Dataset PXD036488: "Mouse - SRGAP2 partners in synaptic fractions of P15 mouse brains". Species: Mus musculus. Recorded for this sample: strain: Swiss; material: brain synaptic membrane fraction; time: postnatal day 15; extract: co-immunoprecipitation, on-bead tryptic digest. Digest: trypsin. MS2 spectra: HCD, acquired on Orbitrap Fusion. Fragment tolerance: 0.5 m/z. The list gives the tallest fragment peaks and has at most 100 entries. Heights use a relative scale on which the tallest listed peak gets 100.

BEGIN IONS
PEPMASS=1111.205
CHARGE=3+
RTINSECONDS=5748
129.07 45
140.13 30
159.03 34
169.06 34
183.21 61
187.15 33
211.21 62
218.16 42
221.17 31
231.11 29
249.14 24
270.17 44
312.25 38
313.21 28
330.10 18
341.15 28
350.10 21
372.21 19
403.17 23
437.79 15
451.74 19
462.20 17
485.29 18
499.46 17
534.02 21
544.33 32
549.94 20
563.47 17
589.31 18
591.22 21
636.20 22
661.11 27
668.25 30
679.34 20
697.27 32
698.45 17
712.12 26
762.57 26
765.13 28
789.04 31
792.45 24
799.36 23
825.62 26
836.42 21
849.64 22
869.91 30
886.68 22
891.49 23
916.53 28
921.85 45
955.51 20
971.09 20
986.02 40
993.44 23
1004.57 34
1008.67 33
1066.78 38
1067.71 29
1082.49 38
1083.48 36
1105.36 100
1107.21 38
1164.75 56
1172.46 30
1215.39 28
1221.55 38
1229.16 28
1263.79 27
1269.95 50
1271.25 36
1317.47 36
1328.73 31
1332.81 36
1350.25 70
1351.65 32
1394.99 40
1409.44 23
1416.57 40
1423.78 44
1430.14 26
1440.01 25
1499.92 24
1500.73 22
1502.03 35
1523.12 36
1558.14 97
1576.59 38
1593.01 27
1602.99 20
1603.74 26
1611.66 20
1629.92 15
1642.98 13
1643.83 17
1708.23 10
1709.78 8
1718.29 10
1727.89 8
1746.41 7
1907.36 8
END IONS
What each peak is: 129.07 = a1 or y1-H2O, 218.16 = y2, 341.15 = b3, 462.20 = y4, 563.47 = y5, 762.57 = y7, 825.62 = b7, 836.42 = y21 3+, 921.85 = b15 2+, 986.02 = b16 2+, 1004.57 = y9, 1105.36 = precursor-H2O 3+, 1107.21 = b18 2+, 1164.75 = b19 2+, 1229.16 = b20 2+, 1558.14 = b26 2+
Top hit: RALEQQVEEMRTQLEELEDELQATEDAK (very high)
Modified residues: none
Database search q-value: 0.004
Source protein: Myosin-10 (Myh10, Q61879)
Residues: 1535-1562
Taxon: Mus musculus
Measured neutral mass: 3330.593 Da